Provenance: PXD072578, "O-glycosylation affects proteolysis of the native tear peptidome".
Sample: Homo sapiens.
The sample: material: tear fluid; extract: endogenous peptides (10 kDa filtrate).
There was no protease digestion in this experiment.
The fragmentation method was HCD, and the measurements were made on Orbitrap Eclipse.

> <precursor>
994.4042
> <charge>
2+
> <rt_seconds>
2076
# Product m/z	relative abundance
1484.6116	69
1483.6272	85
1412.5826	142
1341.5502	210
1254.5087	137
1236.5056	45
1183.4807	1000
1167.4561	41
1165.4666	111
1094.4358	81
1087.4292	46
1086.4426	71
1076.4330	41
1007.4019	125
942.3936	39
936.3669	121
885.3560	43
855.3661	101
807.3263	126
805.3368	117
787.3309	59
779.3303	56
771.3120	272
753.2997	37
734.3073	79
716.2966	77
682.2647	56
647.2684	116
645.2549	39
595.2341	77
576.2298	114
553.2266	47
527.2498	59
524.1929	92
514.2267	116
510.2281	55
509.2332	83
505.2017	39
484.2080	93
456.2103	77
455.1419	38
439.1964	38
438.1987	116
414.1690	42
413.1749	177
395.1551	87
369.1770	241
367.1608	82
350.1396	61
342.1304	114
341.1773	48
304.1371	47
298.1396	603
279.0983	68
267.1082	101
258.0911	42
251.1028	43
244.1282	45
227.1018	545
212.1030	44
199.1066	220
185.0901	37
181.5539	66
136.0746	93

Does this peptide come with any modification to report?
Yes, carbamidomethylation on C15.

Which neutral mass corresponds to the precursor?
A neutral mass of 1986.794 Da follows from (m/z − 1.00728) × 2.

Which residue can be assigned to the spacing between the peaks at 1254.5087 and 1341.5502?
Between the peaks lies a gap of 87.0415, matching serine (S), for which the residue mass is 87.0320.

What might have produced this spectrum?
* YDPEAASAPGSGNPC(cam)HEASA - 0.99

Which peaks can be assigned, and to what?
136.0746,imm Y
199.1066,PE-CO internal
212.1030,NP internal
227.1018,PE internal
251.1028,a2+
258.0911,PC(cam) internal
267.1082,HE internal
279.0983,b2+
298.1396,PEA internal
342.1304,DPE internal
369.1770,PEAA internal
456.2103,PEAAS internal
510.2281,PGSGNP internal
514.2267,y5+
524.1929,PC(cam)HE internal
527.2498,PEAASA internal
576.2298,b5+
595.2341,PC(cam)HEA internal
647.2684,b6+
682.2647,PC(cam)HEAS internal
716.2966,b7-H2O+
734.3073,b7+
753.2997,y7-H2O+
771.3120,y7+
787.3309,b8-H2O+
805.3368,b8+
855.3661,y18++
885.3560,y8+
1165.4666,y12-H2O+
1183.4807,y12+
1236.5056,y13-H2O+
1254.5087,y13+
1341.5502,y14+
1412.5826,y15+
1483.6272,y16+

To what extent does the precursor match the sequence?
Theory gives m/z 994.4080; the error is then -3.8 ppm.